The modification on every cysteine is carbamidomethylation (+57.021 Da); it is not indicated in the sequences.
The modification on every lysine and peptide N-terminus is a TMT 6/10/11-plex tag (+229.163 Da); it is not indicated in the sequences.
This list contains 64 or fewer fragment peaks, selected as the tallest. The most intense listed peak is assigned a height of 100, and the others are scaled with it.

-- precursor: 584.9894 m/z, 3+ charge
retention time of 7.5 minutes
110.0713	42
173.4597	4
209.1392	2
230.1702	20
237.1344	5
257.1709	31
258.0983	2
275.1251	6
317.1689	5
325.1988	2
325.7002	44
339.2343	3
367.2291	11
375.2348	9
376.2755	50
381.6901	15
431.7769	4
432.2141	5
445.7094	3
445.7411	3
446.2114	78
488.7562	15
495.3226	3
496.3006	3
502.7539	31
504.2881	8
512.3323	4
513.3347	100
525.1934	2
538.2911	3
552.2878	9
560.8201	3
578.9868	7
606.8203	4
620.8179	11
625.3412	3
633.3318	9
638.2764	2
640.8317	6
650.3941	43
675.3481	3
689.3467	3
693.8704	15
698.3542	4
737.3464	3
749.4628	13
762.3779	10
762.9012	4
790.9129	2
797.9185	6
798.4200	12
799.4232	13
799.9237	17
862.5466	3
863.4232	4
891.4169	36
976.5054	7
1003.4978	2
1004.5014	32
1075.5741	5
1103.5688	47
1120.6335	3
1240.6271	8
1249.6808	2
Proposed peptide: HHEEEIVHHK
Chance of being right: 99%
Lower-ranked matches: none
Molecular formula: C72[13C]8H123N21[15N]2O21
Backbone bonds with an ion: 9 of 9
Measured neutral mass: 1751.946 Da
Order not fixed by the main ion series: none
Ion assignments: imm H = 110.0713, int. VH-CO = 209.1392, intact tag = 230.1702, int. VH = 237.1344, y(2)²⁺ = 257.1709, int. HH = 275.1251, b(3)²⁺ = 317.1689, y(3)²⁺ = 325.7002, a(1) = 339.2343, b(1) = 367.2291, y(4)²⁺ = 375.2348, y(1) = 376.2755, b(4)²⁺ = 381.6901, y(5)²⁺ = 431.7769, b(5)²⁺ = 446.2114, y(2)-H2O = 495.3226, y(6)²⁺ = 496.3006, b(6)²⁺ = 502.7539, b(2) = 504.2881, y(2) = 513.3347, int. HEEE = 525.1934, b(7)²⁺ = 552.2878, y(7)²⁺ = 560.8201, p-H2O³⁺ = 578.9868, b(8)²⁺ = 620.8179, y(8)²⁺ = 625.3412, b(3) = 633.3318, y(3) = 650.3941, b(9)²⁺ = 689.3467, y(9)²⁺ = 693.8704, y(4) = 749.4628, b(4) = 762.3779, y(5) = 862.5466, a(5) = 863.4232, b(5) = 891.4169, a(6) = 976.5054, b(6) = 1004.5014, a(7) = 1075.5741, b(7) = 1103.5688, y(7) = 1120.6335, b(8) = 1240.6271, y(8) = 1249.6808

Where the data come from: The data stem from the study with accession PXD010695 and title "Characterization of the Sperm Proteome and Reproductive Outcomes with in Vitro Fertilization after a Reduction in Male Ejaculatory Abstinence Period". Organism of origin: Homo sapiens. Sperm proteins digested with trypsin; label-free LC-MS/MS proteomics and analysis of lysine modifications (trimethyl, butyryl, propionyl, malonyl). Recorded for this sample: material: sperm from semen; clinical group: normal. The peptides result from digestion with trypsin. Instrument used: Orbitrap Fusion. Fragmentation used: HCD.